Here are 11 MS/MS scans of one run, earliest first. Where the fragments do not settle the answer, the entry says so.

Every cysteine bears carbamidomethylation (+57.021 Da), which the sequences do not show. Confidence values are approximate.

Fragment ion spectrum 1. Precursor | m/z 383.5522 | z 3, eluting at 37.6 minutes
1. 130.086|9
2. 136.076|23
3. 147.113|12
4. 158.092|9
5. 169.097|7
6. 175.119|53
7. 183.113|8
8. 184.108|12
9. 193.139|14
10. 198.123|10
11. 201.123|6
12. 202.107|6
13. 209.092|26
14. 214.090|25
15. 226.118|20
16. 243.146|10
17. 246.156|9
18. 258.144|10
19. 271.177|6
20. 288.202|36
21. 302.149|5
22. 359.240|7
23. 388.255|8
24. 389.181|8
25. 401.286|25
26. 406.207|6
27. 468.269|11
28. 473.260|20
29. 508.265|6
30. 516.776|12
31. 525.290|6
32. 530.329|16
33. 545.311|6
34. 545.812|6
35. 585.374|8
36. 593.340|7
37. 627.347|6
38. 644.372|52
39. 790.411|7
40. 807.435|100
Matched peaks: 175.119: y1 | 288.202: y2 | 401.286: y3 | 530.329: y4 | 644.372: y5 | 807.435: y6 | 468.269: y7++ | 525.290: y8++ | 158.092: y1-NH3 | 271.177: y2-NH3 | 627.347: y5-NH3 | 790.411: y6-NH3 | 516.776: y8-NH3++ | 243.146: internal-NK | 406.207: internal-NKY | 136.076: imm. Y
First choice: VNKYNQ(deam)LLR - 0.98
Modified residues: deamidation on Q6

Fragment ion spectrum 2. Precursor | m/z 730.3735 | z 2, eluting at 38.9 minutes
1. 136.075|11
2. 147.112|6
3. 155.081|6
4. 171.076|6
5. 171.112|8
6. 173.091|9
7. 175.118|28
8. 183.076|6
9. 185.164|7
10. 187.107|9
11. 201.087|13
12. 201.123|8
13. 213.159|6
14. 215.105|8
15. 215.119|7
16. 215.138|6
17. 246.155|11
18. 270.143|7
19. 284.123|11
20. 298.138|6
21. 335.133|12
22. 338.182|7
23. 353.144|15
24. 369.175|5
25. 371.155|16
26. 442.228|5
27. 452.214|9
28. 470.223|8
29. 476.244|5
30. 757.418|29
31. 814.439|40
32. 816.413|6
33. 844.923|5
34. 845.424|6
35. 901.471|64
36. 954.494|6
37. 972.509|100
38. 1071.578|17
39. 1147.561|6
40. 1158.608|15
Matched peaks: 175.118: y1 | 246.155: y2 | 476.244: y4 | 757.418: y7 | 814.439: y8 | 901.471: y9 | 972.509: y10 | 1071.578: y11 | 1158.608: y12 | 201.087: b2 | 954.494: y10-H2O | 183.076: b2-H2O | 284.123: b3-H2O | 371.155: b4-H2O | 470.223: b5-H2O | 173.091: a2 | 155.081: internal-GP | 171.112: internal-VA | 187.107: internal-SV | 201.123: internal-LS
First choice: EATSVASGPALSE(me)AR - 0.85
Modified residues: methylation on E13

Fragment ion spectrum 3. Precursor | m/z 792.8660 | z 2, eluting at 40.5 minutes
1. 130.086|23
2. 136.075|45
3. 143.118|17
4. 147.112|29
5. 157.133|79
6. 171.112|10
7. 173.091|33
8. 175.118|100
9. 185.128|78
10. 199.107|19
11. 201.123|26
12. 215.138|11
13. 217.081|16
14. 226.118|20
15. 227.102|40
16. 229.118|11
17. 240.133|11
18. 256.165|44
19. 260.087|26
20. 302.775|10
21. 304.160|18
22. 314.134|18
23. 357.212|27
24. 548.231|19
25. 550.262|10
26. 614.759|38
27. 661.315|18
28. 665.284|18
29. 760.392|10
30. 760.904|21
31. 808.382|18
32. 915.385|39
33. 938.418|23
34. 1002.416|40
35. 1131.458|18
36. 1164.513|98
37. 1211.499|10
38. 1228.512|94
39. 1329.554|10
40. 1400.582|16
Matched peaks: 175.118: y1 | 915.385: y7 | 1002.416: y8 | 1131.458: y9 | 1228.512: y10 | 614.759: y10++ | 1329.554: y11 | 665.284: y11++ | 185.128: b2 | 256.165: b3 | 357.212: b4 | 157.133: a2 | 171.112: internal-TP-CO | 173.091: internal-AT | 199.107: internal-TP | 201.123: internal-LD-CO | 217.081: internal-ES | 227.102: internal-PE | 229.118: internal-LD | 314.134: internal-PES | 548.231: internal-PESYA | 136.075: imm. Y
First choice: AIATPESYADM(diox)LDR - 0.85
Modified residues: dioxidation on M11

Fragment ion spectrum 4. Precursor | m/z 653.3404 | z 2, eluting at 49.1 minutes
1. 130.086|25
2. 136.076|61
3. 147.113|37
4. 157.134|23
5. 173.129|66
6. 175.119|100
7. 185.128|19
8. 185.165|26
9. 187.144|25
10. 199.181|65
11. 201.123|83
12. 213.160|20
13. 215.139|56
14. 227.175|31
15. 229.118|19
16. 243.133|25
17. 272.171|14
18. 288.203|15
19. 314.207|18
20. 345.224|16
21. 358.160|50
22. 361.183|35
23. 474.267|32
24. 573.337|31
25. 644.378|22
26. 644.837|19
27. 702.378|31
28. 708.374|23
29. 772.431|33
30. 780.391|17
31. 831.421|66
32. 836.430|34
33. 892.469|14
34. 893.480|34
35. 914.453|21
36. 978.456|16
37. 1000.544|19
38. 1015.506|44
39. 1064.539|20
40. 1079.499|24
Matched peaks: no ion series assigned
First choice: no peptide assigned

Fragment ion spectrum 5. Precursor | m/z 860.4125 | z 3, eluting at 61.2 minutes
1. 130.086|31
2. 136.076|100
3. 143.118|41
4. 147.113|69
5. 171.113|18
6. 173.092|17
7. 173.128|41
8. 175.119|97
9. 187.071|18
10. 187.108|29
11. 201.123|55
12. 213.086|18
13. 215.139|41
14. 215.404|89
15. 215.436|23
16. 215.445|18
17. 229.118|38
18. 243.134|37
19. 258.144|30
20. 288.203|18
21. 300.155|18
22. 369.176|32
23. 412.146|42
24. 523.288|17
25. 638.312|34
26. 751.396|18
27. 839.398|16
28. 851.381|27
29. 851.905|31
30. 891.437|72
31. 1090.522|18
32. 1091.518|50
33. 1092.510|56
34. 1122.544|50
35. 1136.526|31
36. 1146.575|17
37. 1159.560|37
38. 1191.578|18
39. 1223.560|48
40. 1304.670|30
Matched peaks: 147.113: y1 | 523.288: y4 | 638.312: y5 | 751.396: y6 | 1122.544: y9 | 130.086: y1-NH3 | 300.155: internal-VEA | 136.076: imm. Y
First choice: GMW(diox)GPRPTATVEAANEQLDNYVK - 0.20 or GM(diox)WGPRPTATVEAANEQLDNYVK - 0.15
The doubt is over which residue is modified.

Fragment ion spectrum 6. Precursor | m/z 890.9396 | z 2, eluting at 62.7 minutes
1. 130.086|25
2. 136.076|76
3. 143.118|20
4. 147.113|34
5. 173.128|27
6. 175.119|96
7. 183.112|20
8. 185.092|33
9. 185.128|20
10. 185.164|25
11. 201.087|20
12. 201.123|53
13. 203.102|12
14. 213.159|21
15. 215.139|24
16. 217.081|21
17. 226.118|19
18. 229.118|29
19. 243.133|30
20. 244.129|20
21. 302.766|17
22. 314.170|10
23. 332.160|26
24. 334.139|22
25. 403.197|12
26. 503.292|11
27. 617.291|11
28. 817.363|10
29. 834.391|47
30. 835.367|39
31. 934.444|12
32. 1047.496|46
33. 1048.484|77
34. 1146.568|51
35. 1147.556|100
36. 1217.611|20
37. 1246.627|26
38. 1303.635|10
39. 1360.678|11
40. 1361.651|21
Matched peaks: 175.119: y1 | 503.292: y4 | 835.367: y7 | 934.444: y8 | 1048.484: y9 | 1147.556: y10 | 1246.627: y11 | 1360.678: y12 | 203.102: b2 | 817.363: y7-H2O | 185.092: b2-H2O | 332.160: b3-H2O | 403.197: b4-H2O | 617.291: b6-NH3
First choice: TTFANVVNVCGN(deam)QSIR - 0.80 or TTFANVVN(deam)VCGNQSIR - 0.05
The doubt is over which residue is modified.

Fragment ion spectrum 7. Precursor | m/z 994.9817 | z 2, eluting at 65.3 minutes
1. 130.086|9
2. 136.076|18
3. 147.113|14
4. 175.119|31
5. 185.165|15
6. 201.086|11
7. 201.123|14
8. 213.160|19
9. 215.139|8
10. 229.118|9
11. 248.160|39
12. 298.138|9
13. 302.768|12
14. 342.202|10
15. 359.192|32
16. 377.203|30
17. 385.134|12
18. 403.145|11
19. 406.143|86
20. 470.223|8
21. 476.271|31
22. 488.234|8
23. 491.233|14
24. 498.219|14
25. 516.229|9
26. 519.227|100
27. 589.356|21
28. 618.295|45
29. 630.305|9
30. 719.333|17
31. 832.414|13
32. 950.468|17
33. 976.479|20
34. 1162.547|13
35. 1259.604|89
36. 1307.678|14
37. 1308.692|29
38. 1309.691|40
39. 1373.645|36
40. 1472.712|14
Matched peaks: 175.119: y1 | 719.333: y7 | 832.414: y8 | 1162.547: y11 | 1259.604: y12 | 630.305: y12++ | 1373.645: y13 | 1472.712: y14 | 201.086: b2 | 403.145: b4 | 516.229: b5 | 385.134: b4-H2O | 498.219: b5-H2O | 488.234: a5
First choice: AEDSIVNPGCIISGGEVDR at M+1 - 0.99
Modified residues: only the fixed ones

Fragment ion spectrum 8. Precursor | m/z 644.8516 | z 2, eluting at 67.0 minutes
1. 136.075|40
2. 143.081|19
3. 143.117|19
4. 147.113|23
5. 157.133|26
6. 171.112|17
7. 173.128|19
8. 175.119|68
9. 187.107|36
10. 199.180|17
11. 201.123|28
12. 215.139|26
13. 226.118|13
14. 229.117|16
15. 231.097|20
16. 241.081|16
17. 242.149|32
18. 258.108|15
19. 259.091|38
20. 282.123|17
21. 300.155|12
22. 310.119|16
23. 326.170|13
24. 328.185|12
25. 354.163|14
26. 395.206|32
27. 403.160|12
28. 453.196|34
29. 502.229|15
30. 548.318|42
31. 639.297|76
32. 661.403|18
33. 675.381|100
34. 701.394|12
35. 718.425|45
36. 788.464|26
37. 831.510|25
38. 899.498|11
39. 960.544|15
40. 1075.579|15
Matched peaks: 147.113: y1 | 675.381: y7 | 788.464: y8 | 259.091: b2 | 899.498: y9-NH3 | 241.081: b2-H2O | 354.163: b3-H2O | 231.097: a2 | 226.118: internal-PAG
First choice: EEIQIPAGFGVK at M+1 - 0.80

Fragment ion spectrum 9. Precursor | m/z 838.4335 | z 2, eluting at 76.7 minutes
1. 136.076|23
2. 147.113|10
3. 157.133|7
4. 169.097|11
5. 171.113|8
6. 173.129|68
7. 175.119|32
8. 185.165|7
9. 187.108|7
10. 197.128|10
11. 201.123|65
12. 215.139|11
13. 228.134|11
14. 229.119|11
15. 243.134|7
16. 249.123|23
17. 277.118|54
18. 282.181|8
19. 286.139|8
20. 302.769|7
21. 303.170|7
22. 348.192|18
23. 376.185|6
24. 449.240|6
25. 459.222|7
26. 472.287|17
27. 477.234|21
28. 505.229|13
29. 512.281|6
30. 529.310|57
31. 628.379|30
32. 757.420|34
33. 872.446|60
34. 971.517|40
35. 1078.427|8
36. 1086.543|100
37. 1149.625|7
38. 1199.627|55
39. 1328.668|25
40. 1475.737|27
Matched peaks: no ion series assigned
First choice: no reliable match

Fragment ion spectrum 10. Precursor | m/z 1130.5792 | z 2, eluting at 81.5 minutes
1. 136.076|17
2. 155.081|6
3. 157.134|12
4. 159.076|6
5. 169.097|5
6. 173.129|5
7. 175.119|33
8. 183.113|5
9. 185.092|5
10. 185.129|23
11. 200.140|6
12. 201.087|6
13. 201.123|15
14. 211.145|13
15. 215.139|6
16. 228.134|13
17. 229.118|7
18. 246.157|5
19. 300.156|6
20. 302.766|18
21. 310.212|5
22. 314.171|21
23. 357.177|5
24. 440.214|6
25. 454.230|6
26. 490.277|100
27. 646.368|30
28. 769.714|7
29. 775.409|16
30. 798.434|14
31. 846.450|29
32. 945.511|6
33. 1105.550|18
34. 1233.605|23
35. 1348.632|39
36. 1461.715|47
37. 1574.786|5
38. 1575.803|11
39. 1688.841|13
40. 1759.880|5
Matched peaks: 175.119: y1 | 246.157: y2 | 490.277: y4 | 646.368: y6 | 775.409: y7 | 846.450: y8 | 945.511: y9 | 1105.550: y10 | 1233.605: y11 | 1348.632: y12 | 1461.715: y13 | 1574.786: y14 | 1688.841: y15 | 1759.880: y16 | 185.129: b2 | 314.171: b3 | 798.434: b8 | 157.134: a2 | 159.076: internal-SA | 200.140: internal-NI-CO | 201.087: internal-AE | 201.123: internal-EV-CO | 228.134: internal-NI | 229.118: internal-EV | 300.156: internal-AEV | 357.177: internal-IDQ
First choice: LAEVSANIIDQCVAQ(deam)GVPFAR at M+1 - 0.90
Modified residues: deamidation on Q15

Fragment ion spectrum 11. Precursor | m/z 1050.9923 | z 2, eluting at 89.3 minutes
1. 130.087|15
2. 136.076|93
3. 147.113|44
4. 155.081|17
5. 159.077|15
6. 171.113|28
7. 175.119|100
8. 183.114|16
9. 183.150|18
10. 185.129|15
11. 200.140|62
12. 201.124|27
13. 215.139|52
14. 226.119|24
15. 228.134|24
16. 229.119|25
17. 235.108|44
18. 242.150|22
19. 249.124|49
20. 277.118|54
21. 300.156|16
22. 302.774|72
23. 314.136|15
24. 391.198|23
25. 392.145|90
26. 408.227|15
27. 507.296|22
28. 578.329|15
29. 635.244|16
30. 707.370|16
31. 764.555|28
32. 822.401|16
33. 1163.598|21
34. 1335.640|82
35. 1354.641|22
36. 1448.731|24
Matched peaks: 147.113: y1 | 408.227: y3 | 507.296: y4 | 578.329: y5 | 707.370: y6 | 822.401: y7 | 1163.598: y10 | 1335.640: y12 | 1448.731: y13 | 277.118: b2 | 392.145: b3 | 130.087: y1-NH3 | 200.140: y2-H2O | 201.124: y2-NH3 | 391.198: y3-NH3 | 635.244: b5-H2O | 249.124: a2 | 171.113: internal-GL | 228.134: internal-NL | 229.119: internal-LD | 300.156: internal-EAV
First choice: FEDFNLDGLDIDEAVW(kyn)AK - 0.90
Modified residues: oxidation to kynurenine on W16

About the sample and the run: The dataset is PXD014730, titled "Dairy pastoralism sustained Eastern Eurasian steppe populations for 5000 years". Sample details: organism: Homo sapiens (ancient); material: dental calculus; extract: demineralized, SP3 protein extraction. Proteolytic enzyme: trypsin. Measured on Q Exactive.